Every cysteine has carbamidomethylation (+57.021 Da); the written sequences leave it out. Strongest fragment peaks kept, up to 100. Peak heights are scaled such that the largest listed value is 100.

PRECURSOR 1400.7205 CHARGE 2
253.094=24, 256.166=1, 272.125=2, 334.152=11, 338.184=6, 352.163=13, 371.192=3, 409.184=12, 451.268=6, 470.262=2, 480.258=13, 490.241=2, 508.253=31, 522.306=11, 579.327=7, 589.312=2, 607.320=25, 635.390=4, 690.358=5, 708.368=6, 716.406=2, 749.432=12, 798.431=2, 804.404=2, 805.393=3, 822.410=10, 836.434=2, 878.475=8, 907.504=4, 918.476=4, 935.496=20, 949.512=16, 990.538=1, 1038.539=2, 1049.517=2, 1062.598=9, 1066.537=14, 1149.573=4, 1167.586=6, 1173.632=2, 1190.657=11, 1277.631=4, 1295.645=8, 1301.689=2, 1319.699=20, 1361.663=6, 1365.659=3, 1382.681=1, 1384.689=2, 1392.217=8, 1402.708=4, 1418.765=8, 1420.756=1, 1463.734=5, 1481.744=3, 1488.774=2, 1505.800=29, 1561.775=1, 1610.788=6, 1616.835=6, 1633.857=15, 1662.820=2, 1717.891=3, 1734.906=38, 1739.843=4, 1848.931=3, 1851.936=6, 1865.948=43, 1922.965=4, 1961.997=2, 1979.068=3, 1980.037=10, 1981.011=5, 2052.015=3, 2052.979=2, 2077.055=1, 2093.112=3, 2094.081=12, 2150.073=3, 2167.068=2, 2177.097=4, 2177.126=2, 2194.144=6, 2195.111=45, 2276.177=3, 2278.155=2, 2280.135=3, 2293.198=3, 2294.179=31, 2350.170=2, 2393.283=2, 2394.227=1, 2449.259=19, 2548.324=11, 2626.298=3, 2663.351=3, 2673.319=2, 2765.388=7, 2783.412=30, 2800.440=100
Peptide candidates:
1. HDVGVVTNLMTQSVEQLAENIALYR: 99%
PTMs: none
Elemental formula: C121H198N34O40S
Monoisotopic mass: 2799.4225 Da
Error: +1.4 ppm
Share of listed intensity explained: 73%
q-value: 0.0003
From protein: Linear gramicidin synthase subunit B (lgrB1, A0ABY3YSQ8)
Measured neutral mass: 2799.426 Da
Fragment ions: 253.094 b2, 256.166 internal VGV, 272.125 internal DVG, 334.152 b3-H2O, 338.184 y2, 352.163 b3, 371.192 internal EQL, 409.184 b4, 451.268 y3, 470.262 internal VEQL, 480.258 a5, 490.241 b5-H2O, 508.253 b5, 522.306 y4, 579.327 a6, 589.312 b6-H2O, 607.320 b6, 635.390 y5, 690.358 b7-H2O, 708.368 b7, 749.432 y6, 804.404 b8-H2O, 805.393 b8-NH3, 822.410 b8, 878.475 y7, 907.504 a9, 918.476 b9-NH3, 935.496 b9, 949.512 y8, 1038.539 a10, 1049.517 b10-NH3, 1062.598 y9, 1066.537 b10, 1149.573 b11-H2O, 1167.586 b11, 1173.632 y10-NH3, 1190.657 y10, 1277.631 b12-H2O, 1295.645 b12, 1301.689 y11-H2O, 1319.699 y11, 1365.659 b13-NH3, 1382.681 b13, 1392.217 prec-NH3^2, 1418.765 y12, 1463.734 b14-H2O, 1481.744 b14, 1488.774 y13-NH3, 1505.800 y13, 1610.788 b15, 1616.835 y14-NH3, 1633.857 y14, 1717.891 y15-NH3, 1734.906 y15, 1848.931 y16-NH3, 1851.936 b17, 1865.948 y16, 1922.965 b18, 1961.997 y17-NH3, 2052.015 b19, 2177.097 y19-NH3, 2276.177 y20-NH3, 2293.198 y20, 2350.170 b22, 2800.440 prec

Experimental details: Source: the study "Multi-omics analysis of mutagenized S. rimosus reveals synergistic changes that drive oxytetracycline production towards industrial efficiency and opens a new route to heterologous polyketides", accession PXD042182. The sample under study is from Streptomyces rimosus subsp. rimosus. The sample: material: cells. Digestion protease: trypsin. The mass spectrometer used for acquisition was Q Exactive HF. Charge deconvolution was applied to those fragments whose charge was readable.